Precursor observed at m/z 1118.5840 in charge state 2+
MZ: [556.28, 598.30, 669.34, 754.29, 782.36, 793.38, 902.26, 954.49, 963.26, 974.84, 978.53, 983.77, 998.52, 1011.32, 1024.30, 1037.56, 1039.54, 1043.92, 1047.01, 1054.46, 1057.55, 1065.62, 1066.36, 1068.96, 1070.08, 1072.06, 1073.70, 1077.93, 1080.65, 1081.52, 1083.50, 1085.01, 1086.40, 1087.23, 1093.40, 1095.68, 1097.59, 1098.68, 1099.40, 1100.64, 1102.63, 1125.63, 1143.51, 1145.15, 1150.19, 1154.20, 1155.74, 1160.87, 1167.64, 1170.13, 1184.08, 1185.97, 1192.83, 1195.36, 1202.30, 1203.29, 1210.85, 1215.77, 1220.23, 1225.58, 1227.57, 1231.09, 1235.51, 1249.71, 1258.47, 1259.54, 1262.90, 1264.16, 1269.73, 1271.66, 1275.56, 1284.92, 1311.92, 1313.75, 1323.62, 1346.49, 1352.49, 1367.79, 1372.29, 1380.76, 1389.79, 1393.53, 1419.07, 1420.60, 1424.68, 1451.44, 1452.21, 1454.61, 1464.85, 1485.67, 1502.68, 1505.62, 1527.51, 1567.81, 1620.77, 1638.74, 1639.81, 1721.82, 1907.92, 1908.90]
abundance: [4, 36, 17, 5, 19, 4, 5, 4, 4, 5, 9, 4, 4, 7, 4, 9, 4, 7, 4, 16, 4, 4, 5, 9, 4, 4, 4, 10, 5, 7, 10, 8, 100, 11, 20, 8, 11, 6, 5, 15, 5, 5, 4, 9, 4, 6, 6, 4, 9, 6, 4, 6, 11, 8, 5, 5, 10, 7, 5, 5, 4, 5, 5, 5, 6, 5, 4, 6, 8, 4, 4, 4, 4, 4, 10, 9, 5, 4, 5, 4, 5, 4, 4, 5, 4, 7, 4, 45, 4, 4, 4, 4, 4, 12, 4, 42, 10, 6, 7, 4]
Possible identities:
  [+229.1629]-VGPDALPVSC[+57.0215]PALNTPADGR - 99%
Formula: C93[13C]4H159N26[15N]O31S; Calculated mass: 2235.1521 Da; Precursor error: +0.6 ppm; Share of listed intensity explained: 29%; Cleavages seen: 8 of 19; Protein match: Fibulin-7 (FBLN7, Q53RD9); Taxon: Homo sapiens; Observed mass: 2235.153 Da; Order taken from the database: G2-D4, P7-V8, P11-T15, P16-R20
What each peak is: 598.30 is b4, 669.34 is b5, 782.36 is b6, 954.49 is y19++, 978.53 is b8, 1037.56 is a9, 1065.62 is b9, 1225.58 is b10, 1258.47 is y12, 1259.54 is y12 M+1, 1454.61 is y14, 1567.81 is y15, 1638.74 is y16, 1639.81 is y16 M+1, 1721.82 is b15, 1907.92 is y19, 1908.90 is y19 M+1

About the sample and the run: Organism(s): Homo sapiens. Protein cleavage by trypsin. The fragmentation method was CID, and the measurements were made on Orbitrap Fusion. Fragments were measured at unit resolution, so match them within 0.5 m/z.